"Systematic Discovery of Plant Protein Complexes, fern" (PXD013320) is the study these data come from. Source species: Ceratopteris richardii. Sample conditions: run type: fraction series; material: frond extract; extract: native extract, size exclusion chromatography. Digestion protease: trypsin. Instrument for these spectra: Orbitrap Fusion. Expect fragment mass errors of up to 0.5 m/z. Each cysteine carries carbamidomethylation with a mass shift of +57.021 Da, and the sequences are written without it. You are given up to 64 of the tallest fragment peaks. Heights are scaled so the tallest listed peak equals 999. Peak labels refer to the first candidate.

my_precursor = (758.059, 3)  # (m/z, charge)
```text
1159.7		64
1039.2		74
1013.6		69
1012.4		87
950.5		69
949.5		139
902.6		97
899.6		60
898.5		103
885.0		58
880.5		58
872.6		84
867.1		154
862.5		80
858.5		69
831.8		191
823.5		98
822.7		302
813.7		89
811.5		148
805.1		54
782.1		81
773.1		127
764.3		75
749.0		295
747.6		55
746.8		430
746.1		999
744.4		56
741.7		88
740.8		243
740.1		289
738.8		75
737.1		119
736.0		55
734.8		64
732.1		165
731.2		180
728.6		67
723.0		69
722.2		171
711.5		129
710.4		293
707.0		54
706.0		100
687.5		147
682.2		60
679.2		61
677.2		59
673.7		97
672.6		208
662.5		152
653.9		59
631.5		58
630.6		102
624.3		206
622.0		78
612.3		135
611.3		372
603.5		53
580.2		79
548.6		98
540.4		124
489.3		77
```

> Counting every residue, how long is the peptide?
Its length is 21 residues.

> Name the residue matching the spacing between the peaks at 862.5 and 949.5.
Gap of 87.0 observed, consistent with residue mass 87.0 for serine (S).

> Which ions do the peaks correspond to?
{"y(5)": 540.4, "y(6) +A": 611.3, "y(7) +V": 710.4, "y(8) +T": 811.5, "y(9) +S": 898.5, "y(10) +N": 1012.4, "y(13)^2 +PLT": 662.5, "y(14)^2 +S": 706.0, "b(7)": 862.5, "b(8) +S": 949.5, "b(10) +PL": 1159.7, "b(14)^2": 782.1, "b(15)^2 +V": 831.8, "b(16)^2 +A": 867.1, "b(17)^2 +A": 902.6, "y(9)-H2O": 880.5, "y(17)-H2O^2": 872.6, "b(14)-H2O^2": 773.1, "b(15)-H2O^2": 822.7, "y(6) 13C": 612.3, "y(7) 13C": 711.5, "y(9) 13C": 899.6, "b(8) 13C": 950.5, "y(10) 13C": 1013.6}

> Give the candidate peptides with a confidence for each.
FSYLHTLSPLTNSTVAAEIAH
Confidence: 99%
Other possibilities: n/a